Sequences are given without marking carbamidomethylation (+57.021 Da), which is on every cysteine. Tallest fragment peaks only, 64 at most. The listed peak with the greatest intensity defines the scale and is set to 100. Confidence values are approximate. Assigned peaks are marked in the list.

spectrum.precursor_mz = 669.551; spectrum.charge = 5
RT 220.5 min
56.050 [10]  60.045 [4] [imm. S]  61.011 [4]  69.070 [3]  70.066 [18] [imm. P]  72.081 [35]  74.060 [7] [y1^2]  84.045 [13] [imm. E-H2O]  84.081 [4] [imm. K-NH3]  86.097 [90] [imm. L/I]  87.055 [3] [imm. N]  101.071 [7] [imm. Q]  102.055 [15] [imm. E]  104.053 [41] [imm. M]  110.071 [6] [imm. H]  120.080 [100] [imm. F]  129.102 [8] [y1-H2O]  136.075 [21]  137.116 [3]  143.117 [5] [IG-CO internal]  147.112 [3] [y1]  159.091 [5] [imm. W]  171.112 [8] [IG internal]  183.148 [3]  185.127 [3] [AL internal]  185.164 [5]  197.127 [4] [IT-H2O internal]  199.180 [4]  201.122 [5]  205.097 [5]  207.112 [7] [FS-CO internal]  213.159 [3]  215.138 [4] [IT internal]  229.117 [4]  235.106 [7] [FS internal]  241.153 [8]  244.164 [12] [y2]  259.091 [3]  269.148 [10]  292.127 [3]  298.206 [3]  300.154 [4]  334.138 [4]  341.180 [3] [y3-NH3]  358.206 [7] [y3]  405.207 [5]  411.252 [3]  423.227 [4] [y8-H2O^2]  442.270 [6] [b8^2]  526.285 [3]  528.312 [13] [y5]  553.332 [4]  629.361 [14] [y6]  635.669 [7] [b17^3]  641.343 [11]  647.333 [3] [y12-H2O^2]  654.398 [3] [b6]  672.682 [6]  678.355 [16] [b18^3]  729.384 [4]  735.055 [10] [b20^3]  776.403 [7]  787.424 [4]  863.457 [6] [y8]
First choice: ARLEALKTPGTWNHITDQIGMFSFTGLNPK [0.90]
Mods: none; Elemental formula: C151H235N41O43S; Intensity explained: 72%; Precursor neutral mass: 3342.719 Da; Stretches of unproven order: A1-L6, K7-T8, P9-D17, I19-G20, M21-F22, S23-F24, G26-L27

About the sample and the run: The sample derives from Homo sapiens. Conditions of this sample: strain: U2OS; material: cells; method: SILAC labelling, Q Exactive. Cleavage enzyme: trypsin. The technique used to fragment the peptides was HCD.